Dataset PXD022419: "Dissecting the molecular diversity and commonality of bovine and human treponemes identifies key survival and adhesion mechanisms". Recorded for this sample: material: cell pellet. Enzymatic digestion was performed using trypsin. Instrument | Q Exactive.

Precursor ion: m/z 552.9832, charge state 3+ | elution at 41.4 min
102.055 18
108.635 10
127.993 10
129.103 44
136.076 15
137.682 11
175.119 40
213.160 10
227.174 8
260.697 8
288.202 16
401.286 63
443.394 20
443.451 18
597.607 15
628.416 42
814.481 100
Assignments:
175.119,y1
288.202,y2
401.286,y3
628.416,y5
814.481,y7
213.160,int VL
227.174,int IL
102.055,imm(E)
Best candidate: KVLSENTAGENILIR - 90%
Formula: C71H125N21O24 | Explained intensity: 66% | Cleavages seen: 5 of 14 | Observed mass: 1655.928 Da | Order taken from the database: K1-A8, G9-E10, N11-I12